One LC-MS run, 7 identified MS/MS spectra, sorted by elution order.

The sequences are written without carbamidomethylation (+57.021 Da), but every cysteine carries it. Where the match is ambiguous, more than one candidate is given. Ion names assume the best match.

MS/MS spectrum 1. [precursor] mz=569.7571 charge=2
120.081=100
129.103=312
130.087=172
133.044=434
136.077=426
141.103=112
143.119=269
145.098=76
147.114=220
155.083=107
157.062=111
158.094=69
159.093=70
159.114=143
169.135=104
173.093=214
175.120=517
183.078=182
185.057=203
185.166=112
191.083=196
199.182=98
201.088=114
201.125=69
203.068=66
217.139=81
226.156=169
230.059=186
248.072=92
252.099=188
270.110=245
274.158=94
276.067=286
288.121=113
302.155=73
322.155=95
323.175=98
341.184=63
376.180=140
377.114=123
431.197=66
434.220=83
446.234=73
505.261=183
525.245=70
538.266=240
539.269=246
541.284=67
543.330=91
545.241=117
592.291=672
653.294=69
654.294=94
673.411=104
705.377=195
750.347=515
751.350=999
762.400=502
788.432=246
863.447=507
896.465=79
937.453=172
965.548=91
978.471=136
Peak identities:
175.120  y1
434.220  y3
505.261  y4
592.291  y5
705.377  y6
762.400  y7
863.447  y8
978.471  y9
276.067  b2
377.114  b3
158.094  y1-NH3
133.044  a1
248.072  a2
Call: CDTGLSACVR
Confidence in the match: 99%
Precursor mass error: +7.9 ppm
Bond coverage: 8 of 9
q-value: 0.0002
Protein: Phosphoglucomutase-2 (A0A8R2AMJ2)
Observed mass: 1137.500 Da
Likely co-fragmented peptide: EASVPDAYER/2 at m/z 568.77, with b2 201.088, b3 288.121, y4 538.266, y5 653.294, y6 750.347

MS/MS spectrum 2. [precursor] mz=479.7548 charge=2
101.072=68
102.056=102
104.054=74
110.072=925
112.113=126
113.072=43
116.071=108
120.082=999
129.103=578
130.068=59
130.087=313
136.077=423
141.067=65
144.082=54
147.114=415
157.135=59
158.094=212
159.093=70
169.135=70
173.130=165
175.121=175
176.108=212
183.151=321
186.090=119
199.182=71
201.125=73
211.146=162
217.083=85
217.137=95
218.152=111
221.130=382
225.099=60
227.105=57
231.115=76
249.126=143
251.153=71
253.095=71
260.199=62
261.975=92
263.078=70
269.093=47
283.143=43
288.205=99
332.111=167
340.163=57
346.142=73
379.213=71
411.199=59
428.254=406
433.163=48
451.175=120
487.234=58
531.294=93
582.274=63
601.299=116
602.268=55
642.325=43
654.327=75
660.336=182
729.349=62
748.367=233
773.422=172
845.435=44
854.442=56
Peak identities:
175.121  y1
288.205  y2
531.294  y4
660.336  y5
773.422  y6
186.090  b2
642.325  y5-H2O
158.094  a2
102.056  immonium E
Call: NALENELR
Confidence in the match: 90%
Precursor mass error: +7.4 ppm
Bond coverage: 5 of 7
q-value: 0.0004
Observed mass: 957.495 Da

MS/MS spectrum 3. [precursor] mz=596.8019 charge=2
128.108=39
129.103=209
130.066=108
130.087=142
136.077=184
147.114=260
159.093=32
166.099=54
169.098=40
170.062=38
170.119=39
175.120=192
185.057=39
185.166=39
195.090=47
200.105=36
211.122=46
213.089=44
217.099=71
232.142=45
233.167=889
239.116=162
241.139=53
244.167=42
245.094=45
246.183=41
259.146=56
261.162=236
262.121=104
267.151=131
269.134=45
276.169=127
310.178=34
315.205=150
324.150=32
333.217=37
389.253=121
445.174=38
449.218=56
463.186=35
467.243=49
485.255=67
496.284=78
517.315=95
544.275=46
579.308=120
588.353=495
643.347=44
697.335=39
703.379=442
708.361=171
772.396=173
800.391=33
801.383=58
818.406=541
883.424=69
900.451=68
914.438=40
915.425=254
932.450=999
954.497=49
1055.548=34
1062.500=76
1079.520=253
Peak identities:
147.114  y1
246.183  y2
333.217  y3
496.284  y4
708.361  y6
954.497  y8
1055.548  y9
239.116  b2
485.255  b4
697.335  b6
129.103  y1-H2O
130.087  y1-NH3
315.205  y3-H2O
467.243  b4-H2O
211.122  a2
136.077  immonium Y
Call: HTFVPDYSVK
Confidence in the match: 90%
Precursor mass error: -2.7 ppm
Bond coverage: 7 of 9
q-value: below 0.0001
Protein: Metal transporter CNNM4 (A0A8R1WHP0)
Observed mass: 1191.589 Da

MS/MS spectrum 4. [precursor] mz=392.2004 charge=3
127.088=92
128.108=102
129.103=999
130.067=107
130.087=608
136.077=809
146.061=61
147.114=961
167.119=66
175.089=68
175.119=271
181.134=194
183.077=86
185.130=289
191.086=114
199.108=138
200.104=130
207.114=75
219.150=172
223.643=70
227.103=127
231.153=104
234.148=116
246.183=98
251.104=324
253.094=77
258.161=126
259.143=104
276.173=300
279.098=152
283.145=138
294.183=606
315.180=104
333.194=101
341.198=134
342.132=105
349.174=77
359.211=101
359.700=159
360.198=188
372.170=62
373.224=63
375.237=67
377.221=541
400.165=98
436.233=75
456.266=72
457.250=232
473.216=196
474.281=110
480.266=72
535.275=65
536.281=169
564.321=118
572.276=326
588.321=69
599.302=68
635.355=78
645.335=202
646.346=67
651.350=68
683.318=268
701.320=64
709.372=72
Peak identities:
147.114  y1
294.183  y2
457.250  y3
572.276  y4
701.320  y5
276.173  b2
377.221  b3
129.103  y1-H2O
130.087  y1-NH3
258.161  b2-H2O
259.143  b2-NH3
359.211  b3-H2O
360.198  b3-NH3
456.266  b4-H2O
199.108  int TP
227.103  int PE
251.104  int DY-CO
279.098  int DY
342.132  int PED
136.077  immonium Y
Call: KFTPEDYFK
Confidence in the match: 99%
Precursor mass error: +7.4 ppm
Bond coverage: 7 of 8
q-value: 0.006
Protein: Luciferin 4-monooxygenase (101747041, A0A8R1WI92)
Observed mass: 1173.579 Da

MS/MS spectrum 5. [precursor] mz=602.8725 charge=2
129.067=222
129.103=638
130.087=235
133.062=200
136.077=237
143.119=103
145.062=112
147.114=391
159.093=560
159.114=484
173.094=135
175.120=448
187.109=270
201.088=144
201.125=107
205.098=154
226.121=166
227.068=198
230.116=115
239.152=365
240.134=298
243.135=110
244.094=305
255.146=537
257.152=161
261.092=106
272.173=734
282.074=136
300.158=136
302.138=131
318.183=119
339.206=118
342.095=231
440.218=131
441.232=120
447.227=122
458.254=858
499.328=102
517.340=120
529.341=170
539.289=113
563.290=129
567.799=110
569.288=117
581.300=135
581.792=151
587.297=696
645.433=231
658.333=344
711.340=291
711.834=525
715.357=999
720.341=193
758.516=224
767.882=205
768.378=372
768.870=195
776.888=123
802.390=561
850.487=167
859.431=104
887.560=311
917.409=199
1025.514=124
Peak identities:
147.114  y1
517.340  y5
645.433  y6
758.516  y7
887.560  y8
529.341  y10++
205.098  b2
318.183  b3
447.227  b4
129.103  y1-H2O
130.087  y1-NH3
499.328  y5-H2O
Call: FGIEIKSGLIK
Confidence in the match: 90%
Precursor mass error: +6.4 ppm
Bond coverage: 7 of 10
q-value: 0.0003
Observed mass: 1203.730 Da
Likely co-fragmented peptide: QKAEVYSHVHMELISVDQDSGAEWPR/5 at m/z 603.10, with y1 175.120, y2 272.173, y3 458.254, y4 587.297, y5 658.333, y6 715.357, y7 802.390

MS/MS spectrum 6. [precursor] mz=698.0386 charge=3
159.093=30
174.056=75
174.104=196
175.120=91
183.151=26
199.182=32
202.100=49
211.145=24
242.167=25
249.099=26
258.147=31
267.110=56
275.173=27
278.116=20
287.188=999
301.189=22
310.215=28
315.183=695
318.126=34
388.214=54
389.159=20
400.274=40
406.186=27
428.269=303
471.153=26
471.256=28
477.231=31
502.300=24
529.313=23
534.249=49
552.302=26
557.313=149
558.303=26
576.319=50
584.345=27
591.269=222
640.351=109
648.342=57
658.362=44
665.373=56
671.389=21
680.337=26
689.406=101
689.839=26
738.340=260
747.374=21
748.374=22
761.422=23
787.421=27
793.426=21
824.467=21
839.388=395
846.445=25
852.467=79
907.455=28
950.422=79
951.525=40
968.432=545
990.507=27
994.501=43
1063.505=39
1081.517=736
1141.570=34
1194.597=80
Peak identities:
275.173  y2
502.300  y4
665.373  y5
793.426  y6
994.501  y8
1141.570  y9
267.110  b2
576.319  b5
689.406  b6
852.467  b7
951.525  b8
258.147  y2-NH3
648.342  y5-NH3
249.099  b2-H2O
558.303  b5-H2O
671.389  b6-H2O
824.467  a7
Call: EHPLVLYVFSNQYNIQK
Confidence in the match: 90%
Precursor mass error: +7.2 ppm
Bond coverage: 10 of 16
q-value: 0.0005
Protein: Aldehyde dehydrogenase (692988, Q2F5J0)
Observed mass: 2091.094 Da

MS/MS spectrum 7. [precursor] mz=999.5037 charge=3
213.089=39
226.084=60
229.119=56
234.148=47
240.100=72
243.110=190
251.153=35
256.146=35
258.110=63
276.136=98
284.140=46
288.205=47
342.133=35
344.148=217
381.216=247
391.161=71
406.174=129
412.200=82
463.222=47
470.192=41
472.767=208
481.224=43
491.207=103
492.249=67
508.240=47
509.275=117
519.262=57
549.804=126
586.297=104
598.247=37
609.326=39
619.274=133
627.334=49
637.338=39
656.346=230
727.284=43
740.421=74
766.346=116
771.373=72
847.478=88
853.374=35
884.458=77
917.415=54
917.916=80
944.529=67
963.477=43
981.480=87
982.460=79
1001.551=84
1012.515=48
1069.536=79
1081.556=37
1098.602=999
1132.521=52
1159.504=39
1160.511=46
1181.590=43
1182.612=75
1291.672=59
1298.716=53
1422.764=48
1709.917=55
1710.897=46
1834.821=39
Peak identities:
288.205  y2
637.338  y5
847.478  y7
944.529  y8
472.767  y8++
1001.551  y9
1098.602  y10
549.804  y10++
1298.716  y12
1709.917  y15
1159.504  b9
1182.612  y20-NH3++
213.089  b2-H2O
342.133  b3-H2O
470.192  b4-H2O
598.247  b5-H2O
412.200  int PWQ
463.222  int IYGE
1160.511  b9 M+1
Call: ETEQQEEWVKPWQSIPGPPIYGELR
Confidence in the match: 90%
Precursor mass error: +5.9 ppm
Bond coverage: 9 of 24
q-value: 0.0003
Protein: Presequence protease, mitochondrial (A0A8R2AIX7)
Observed mass: 2995.489 Da

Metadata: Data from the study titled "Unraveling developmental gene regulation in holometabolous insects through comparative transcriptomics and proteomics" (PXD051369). The origin of the sample is Bombyx mori. The sample: material: whole animal; time: egg, freshly laid (white); stage: egg. Peptides were produced with trypsin as the protease. Instrument = Orbitrap Exploris 480; fragmentation = HCD.